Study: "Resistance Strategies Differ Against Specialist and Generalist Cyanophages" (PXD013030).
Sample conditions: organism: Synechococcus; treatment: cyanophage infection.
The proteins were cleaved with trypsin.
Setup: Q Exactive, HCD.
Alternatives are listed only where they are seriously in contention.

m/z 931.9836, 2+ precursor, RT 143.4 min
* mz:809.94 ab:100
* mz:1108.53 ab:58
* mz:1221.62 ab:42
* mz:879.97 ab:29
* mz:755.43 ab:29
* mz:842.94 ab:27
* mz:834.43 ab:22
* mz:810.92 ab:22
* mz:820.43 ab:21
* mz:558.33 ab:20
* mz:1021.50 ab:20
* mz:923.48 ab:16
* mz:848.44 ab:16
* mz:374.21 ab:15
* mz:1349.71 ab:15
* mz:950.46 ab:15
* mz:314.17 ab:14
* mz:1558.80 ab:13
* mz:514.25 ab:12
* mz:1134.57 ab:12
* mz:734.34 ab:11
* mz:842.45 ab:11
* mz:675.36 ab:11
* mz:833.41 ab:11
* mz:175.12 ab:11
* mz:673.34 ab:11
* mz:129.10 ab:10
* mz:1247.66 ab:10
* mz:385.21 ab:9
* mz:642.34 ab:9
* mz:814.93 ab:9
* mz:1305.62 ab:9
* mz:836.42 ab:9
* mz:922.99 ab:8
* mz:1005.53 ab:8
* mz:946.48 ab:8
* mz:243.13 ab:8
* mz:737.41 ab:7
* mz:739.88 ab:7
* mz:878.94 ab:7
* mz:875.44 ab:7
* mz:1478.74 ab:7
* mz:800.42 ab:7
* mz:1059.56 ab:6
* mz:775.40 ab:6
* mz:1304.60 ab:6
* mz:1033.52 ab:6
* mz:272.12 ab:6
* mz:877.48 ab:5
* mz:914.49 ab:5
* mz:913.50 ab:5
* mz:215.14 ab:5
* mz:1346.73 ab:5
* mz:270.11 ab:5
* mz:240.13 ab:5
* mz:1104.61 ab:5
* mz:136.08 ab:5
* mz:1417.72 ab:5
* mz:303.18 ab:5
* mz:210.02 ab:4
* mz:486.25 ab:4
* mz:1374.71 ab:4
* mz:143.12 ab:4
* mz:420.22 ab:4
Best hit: LEAAEKLSANYDAIAQR, very high
PTMs: none
Elemental formula: C80H131N23O28
Calculated mass: 1861.9534 Da
Precursor error: -0.4 ppm
Share of listed intensity explained: 51%
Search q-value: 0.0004
Measured neutral mass: 1861.953 Da
Order not fixed by the main ion series: Y11-D12, A13-I14
Fragment matches:
y1	175.12
y2	303.18
y3	374.21
y5	558.33
y7	836.42
y8	950.46
y9	1021.50
y10	1108.53
y11	1221.62
y12	1349.71
y12 2+	675.36
y13	1478.74
y13 2+	739.88
y14 2+	775.40
y15 2+	810.92
y16 2+	875.44
b2	243.13
b3	314.17
b4	385.21
b5	514.25
b6	642.34
b7	755.43
b8	842.45
b9	913.50
b12	1305.62
b7-H2O	737.41
a2	215.14
a5	486.25
precursor-H2O 2+	922.99
precursor-NH3 2+	923.48
int. EAA	272.12
Y immonium	136.08